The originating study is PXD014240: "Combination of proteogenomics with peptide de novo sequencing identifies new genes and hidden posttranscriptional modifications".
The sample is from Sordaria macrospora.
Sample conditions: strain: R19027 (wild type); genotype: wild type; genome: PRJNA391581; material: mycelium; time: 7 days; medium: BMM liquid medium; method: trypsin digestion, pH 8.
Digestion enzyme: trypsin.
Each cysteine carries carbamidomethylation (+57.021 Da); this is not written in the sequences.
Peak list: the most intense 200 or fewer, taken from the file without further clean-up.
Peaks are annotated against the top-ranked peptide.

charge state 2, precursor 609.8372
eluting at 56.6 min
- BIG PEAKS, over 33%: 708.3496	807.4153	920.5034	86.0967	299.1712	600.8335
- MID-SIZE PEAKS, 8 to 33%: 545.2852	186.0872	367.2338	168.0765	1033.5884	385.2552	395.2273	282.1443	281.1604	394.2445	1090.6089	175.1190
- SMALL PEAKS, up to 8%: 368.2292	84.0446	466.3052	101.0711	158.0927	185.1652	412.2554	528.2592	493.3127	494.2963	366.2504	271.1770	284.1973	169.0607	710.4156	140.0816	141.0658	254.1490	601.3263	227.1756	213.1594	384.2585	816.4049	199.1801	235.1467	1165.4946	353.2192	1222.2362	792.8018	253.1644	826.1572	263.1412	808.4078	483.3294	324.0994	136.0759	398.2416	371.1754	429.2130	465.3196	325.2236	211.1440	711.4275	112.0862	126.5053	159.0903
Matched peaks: 175.12 [y1] | 385.26 [y3] | 545.29 [y4] | 708.35 [y5] | 807.42 [y6] | 920.50 [y7] | 1033.59 [y8] | 1090.61 [y9] | 186.09 [b2] | 299.17 [b3] | 412.26 [b4] | 368.23 [y3-NH3] | 528.26 [y4-NH3] | 168.08 [b2-H2O] | 169.06 [b2-NH3] | 281.16 [b3-H2O] | 282.14 [b3-NH3] | 394.24 [b4-H2O] | 395.23 [b4-NH3] | 493.31 [b5-H2O] | 494.30 [b5-NH3] | 816.40 [b7-H2O] | 101.07 [a1] | 158.09 [a2] | 271.18 [a3] | 384.26 [a4] | 600.83 [parent-H2O(2+)] | 601.33 [parent-NH3(2+)] | 185.17 [internal LV-CO] | 199.18 [internal LL-CO] | 211.14 [internal PL] | 213.16 [internal LV] | 227.18 [internal LL] | 263.14 [internal VY] | 284.20 [internal GLL] | 324.10 [internal YC] | 371.18 [internal CPL] | 84.04 [immonium Q-NH3] | 86.10 [immonium L/I] | 112.09 [immonium R-NH3] | 136.08 [immonium Y]
Best candidate: QGLLVYCPLR - 0.99
Molecular formula: C55H91N15O14S; Precursor error: +0.6 ppm; Intensity explained: 92%; Cleavages seen: 8 of 9; Protein: Glycine amidinotransferase, mitochondrial (SMACR_06919, A0A8S8ZS72); Location: 302-311; Species: Sordaria macrospora; Observed mass: 1217.660 Da